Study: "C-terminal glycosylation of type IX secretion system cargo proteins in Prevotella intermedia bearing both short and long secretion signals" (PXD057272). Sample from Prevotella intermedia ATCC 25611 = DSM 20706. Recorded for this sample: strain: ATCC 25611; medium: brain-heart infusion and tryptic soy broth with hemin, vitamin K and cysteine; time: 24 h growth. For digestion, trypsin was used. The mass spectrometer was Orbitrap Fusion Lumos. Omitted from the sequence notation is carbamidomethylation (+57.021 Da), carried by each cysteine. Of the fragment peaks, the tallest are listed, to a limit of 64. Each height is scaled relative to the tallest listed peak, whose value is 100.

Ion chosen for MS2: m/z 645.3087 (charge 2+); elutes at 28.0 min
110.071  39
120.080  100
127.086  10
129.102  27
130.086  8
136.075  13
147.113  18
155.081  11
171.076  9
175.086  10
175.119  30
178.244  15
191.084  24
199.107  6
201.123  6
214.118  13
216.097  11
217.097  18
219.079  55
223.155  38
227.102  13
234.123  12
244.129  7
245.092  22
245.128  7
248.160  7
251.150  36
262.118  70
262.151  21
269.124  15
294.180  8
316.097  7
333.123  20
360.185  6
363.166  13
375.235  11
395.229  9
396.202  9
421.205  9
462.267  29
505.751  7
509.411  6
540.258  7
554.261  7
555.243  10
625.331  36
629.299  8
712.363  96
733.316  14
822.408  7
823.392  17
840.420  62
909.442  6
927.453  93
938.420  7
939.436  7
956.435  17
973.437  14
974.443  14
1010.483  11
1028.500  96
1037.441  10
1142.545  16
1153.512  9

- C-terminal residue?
  R = arginine.

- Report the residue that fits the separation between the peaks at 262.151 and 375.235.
  The gap is 113.084, which matches leucine or isoleucine (L/I), residue mass 113.084.

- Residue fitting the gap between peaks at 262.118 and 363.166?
  Difference 101.048, in line with threonine (T) (residue mass 101.048).

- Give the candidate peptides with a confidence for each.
  FNTSQSYSISR [almost certain, 99%]

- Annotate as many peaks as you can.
  imm(F) = 120.080; imm(Y) = 136.075; y1 = 175.119; internal SI = 201.123; internal NT = 216.097; a2 = 234.123; b2-NH3 = 245.092; y2-NH3 = 245.128; b2 = 262.118; y2 = 262.151; b3 = 363.166; y3 = 375.235; y4 = 462.267; y9-H2O++ = 505.751; y5 = 625.331; y6 = 712.363; y7-H2O = 822.408; y7-NH3 = 823.392; y7 = 840.420; y8-H2O = 909.442; y8 = 927.453; y9-H2O = 1010.483; y9 = 1028.500; y10 = 1142.545

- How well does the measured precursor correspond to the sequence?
  Theory gives m/z 645.3097; the error is then -1.5 ppm.